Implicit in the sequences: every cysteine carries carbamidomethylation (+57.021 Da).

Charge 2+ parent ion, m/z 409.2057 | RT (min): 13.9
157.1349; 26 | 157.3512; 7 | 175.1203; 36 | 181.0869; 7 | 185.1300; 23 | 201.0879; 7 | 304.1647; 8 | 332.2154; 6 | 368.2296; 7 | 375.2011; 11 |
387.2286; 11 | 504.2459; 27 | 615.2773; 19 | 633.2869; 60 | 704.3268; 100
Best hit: IAEEAER
Match probability: 0.55
Alternative assignments: AIEEAER 0.40
Another sequence also explains some of the peaks.
Peak assignments (first sequence):
175.1203 → y1
304.1647 → y2
375.2011 → y3
504.2459 → y4
633.2869 → y5
704.3268 → y6
185.1300 → b2
615.2773 → y5-H2O
157.1349 → a2
201.0879 → int. AE

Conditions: The analysed material came from Trichoplusia ni. Sample conditions: strain: High Five cells; material: purified recombinant human UBR4/KCMF1/CALM1 complex with copurified insect proteins; extract: HisTrap affinity and size-exclusion purification. Protease used: trypsin. Recorded with HCD fragmentation (instrument: Orbitrap Exploris 480).